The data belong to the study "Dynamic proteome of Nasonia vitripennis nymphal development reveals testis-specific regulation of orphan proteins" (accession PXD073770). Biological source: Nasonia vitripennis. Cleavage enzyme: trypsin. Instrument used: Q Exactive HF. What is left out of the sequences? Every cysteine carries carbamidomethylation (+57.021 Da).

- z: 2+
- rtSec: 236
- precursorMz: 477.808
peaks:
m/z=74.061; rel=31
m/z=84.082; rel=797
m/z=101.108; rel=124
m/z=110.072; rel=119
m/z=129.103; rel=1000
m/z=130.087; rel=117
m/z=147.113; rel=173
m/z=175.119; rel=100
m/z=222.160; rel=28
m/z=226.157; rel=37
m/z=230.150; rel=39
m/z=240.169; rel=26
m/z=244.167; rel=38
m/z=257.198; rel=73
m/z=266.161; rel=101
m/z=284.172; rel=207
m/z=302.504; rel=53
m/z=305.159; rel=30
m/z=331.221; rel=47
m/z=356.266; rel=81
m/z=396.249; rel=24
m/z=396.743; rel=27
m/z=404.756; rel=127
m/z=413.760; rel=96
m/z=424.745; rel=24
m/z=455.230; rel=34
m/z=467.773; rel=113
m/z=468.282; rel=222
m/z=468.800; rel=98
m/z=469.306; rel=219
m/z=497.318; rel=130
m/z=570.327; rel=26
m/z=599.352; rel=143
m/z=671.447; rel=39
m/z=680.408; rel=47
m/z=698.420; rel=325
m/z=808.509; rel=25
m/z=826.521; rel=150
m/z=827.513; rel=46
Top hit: KKVTTIHK
Conf.: almost certain
Also possible: none
Mods: none | Elemental formula: C43H79N13O11 | Explained intensity: 76% | Source protein: Isopropylmalate dehydrogenase-like domain-containing protein (100115918, A0A7M7G1W7) | Residues: 213-220 | Taxon: Nasonia vitripennis | Order taken from the database: T4-I6
Marked peaks: 147.113 = y1 | 284.172 = y2 | 599.352 = y5 | 698.420 = y6 | 826.521 = y7 | 413.760 = y7 2+ | 257.198 = b2 | 356.266 = b3 | 671.447 = b6 | 808.509 = b7 | 404.756 = b7 2+ | 129.103 = y1-H2O | 130.087 = y1-NH3 | 266.161 = y2-H2O | 680.408 = y6-H2O | 240.169 = b2-NH3 | 101.108 = a1 | 468.800 = p-H2O 2+ | 74.061 = Imm-T | 84.082 = Imm-K-NH3 | 110.072 = Imm-H